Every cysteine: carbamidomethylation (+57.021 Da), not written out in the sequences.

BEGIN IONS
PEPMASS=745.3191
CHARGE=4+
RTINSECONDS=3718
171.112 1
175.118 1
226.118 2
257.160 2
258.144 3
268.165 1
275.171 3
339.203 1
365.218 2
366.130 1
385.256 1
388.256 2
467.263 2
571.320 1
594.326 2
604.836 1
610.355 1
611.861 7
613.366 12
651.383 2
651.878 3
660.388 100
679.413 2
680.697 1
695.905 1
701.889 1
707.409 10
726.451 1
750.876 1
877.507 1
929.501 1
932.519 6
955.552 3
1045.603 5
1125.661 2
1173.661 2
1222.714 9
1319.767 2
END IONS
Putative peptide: YSDVEVPASVTGHSFASDGDSGTCS[+79.9663]PLR
Estimated confidence: less likely, 30%
Not ruled out: YSDVEVPASVTGHSFASDGDS[+79.9663]GTCSPLR [less likely, 5%]; something unlisted [more likely than not, 65%]
Neutral mass: 2977.247 Da
Ions assigned, assuming the first: y1 (175.118), b3 (366.130), y3 (385.256)

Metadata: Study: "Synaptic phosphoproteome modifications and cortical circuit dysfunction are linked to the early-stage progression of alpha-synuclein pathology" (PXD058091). This one is from Mus musculus. Sample conditions: strain: C57; material: sensorimotor cortex homogenate; treatment: alpha-synuclein preformed fibrils; time: 3 months post-injection; extract: phosphopeptide enrichment (PolyMAC). The proteins were cleaved with trypsin. Fragment spectra were generated by HCD and measured on Orbitrap Fusion Lumos.